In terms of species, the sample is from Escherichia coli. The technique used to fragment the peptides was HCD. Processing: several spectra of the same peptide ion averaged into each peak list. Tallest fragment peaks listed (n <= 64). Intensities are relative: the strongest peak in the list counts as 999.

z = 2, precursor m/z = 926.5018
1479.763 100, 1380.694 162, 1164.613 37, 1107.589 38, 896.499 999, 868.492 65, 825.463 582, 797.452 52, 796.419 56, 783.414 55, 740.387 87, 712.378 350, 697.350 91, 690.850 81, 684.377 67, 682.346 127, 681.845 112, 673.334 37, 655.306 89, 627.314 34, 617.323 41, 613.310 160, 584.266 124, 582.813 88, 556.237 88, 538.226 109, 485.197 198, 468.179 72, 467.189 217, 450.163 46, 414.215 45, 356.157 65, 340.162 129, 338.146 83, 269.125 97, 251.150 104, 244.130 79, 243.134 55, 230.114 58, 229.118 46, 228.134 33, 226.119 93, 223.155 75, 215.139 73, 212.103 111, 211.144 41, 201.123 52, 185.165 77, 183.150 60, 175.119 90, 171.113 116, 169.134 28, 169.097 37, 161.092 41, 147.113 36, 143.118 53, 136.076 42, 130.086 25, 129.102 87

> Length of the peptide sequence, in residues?
18 residues.

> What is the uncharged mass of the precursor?
1850.989 Da, where the mass equals 2 times (m/z − 1.00728).

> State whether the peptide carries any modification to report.
No, there is none to report.

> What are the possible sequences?
HIYAQVIAPNGSEVLVAA [99%]

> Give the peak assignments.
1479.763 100 b14+, 1380.694 162 b13+, 1164.613 37 b11+, 1107.589 38 b10+, 896.499 999 b8+, 868.492 65 none, 825.463 582 b7+, 797.452 52 none, 796.419 56 none, 783.414 55 none, 740.387 87 b14++, 712.378 350 b6+, 697.350 91 none, 690.850 81 b13++, 684.377 67 a6+, 682.346 127 b13-H2O++ isotope, 681.845 112 b13-H2O++, 673.334 37 none, 655.306 89 none, 627.314 34 none, 617.323 41 b12-H2O++, 613.310 160 b5+, 584.266 124 int(PNGSEV), 582.813 88 b11++, 556.237 88 none, 538.226 109 none, 485.197 198 int(PNGSE), 468.179 72 none, 467.189 217 none, 450.163 46 none, 414.215 45 b3+, 356.157 65 int(PNGS), 340.162 129 int(APNG), 338.146 83 none, 269.125 97 int(PNG), 251.150 104 b2+, 244.130 79 none, 243.134 55 none, 230.114 58 none, 229.118 46 int(EV), 228.134 33 int(QV), 226.119 93 none, 223.155 75 a2+, 215.139 73 none, 212.103 111 int(PN), 211.144 41 none, 201.123 52 int(EV-CO), 185.165 77 none, 183.150 60 none, 175.119 90 none, 171.113 116 int(VA), 169.134 28 none, 169.097 37 int(AP), 161.092 41 y2+, 147.113 36 none, 143.118 53 int(VA-CO), 136.076 42 immonium Y, 130.086 25 none, 129.102 87 none

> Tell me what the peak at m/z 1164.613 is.
The signal at m/z 1164.613 is annotated b11+: the first 11 residues (HIYAQVIAPNG), charge 1+.